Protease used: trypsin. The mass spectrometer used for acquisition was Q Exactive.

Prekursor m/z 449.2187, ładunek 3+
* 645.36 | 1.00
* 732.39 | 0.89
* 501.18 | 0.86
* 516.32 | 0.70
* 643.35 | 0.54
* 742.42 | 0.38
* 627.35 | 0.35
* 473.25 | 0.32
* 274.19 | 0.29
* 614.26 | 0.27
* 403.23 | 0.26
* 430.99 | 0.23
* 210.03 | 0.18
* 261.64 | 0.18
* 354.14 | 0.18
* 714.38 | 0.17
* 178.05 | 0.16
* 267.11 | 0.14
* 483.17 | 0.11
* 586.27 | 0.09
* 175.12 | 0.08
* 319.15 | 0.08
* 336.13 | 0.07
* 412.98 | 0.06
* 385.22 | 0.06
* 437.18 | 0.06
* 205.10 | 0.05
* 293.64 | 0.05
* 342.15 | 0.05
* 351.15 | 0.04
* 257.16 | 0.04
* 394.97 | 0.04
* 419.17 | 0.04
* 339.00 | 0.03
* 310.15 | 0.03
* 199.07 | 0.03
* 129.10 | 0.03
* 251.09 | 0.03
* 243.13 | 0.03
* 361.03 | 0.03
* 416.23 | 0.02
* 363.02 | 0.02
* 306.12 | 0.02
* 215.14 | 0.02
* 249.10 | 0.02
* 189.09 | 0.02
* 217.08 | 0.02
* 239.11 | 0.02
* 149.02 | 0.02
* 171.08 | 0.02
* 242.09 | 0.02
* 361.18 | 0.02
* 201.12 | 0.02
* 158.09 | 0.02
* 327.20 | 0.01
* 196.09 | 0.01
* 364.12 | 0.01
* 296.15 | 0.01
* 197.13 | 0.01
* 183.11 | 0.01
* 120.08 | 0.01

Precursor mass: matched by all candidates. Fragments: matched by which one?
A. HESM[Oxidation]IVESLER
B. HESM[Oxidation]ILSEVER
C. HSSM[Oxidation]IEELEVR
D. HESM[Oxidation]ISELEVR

D, peptide HESM[Oxidation]ISELEVR. Match counts for b and y ions: 8 for A, 9 for B, 7 for C and 13 for D.

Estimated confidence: secure
Ion assignments: 175.12 = y(1); 274.19 = y(2); 403.23 = y(3); 516.32 = y(4); 645.36 = y(5); 732.39 = y(6); 267.11 = b(2); 354.14 = b(3); 501.18 = b(4); 251.09 = b(4)^2; 614.26 = b(5); 351.15 = b(6)^2; 586.27 = b(10)^2; 158.09 = y(1)-NH3; 257.16 = y(2)-NH3; 385.22 = y(3)-H2O; 627.35 = y(5)-H2O; 714.38 = y(6)-H2O; 249.10 = b(2)-H2O; 336.13 = b(3)-H2O; 437.18 = b(4)-CH4SO; 483.17 = b(4)-H2O; 242.09 = b(4)-H2O^2; 342.15 = b(6)-H2O^2; 239.11 = a(2); 183.11 = IS-H2O internal; 189.09 = ES-CO internal; 199.07 = ES-H2O internal; 201.12 = IS internal; 215.14 = EL-CO internal; 217.08 = ES internal; 243.13 = EL internal; 364.12 = ESM[Oxidation] internal